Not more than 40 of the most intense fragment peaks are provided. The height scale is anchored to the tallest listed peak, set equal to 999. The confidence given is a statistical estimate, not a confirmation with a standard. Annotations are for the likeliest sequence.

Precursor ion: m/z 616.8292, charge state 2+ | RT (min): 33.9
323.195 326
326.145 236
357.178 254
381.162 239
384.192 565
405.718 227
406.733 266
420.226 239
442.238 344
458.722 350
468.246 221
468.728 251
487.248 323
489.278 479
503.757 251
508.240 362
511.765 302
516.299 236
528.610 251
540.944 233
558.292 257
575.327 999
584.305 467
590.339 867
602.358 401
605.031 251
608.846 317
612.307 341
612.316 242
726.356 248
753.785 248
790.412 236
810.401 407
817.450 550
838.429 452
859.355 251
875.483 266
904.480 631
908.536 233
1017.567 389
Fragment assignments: 489.278: y4 | 602.358: y5 +I | 817.450: y7 +SQ | 904.480: y8 +S | 1017.567: y9 +L
ID: TNLSSQISLNR
P(correct): 0.99
Molecular formula: C50H89N17O19; Intensity explained: 17%; Bonds covered: 5 of 10; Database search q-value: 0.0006; Precursor neutral mass: 1231.644 Da

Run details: Material from Phocaeicola dorei CL02T00C15 was analysed. The study asks how Bacteroides species change Clostridioides difficile toxin expression in mixed biofilms. Proteomics compares Phocaeicola (Bacteroides) dorei biofilms grown alone with biofilms co-cultured with C. difficile, three biological replicates each. Recorded for this sample: strain: CL02T00C15; medium: SAB+ broth. The protein sample was treated with trypsin for digestion. Instrument of acquisition: timsTOF Pro.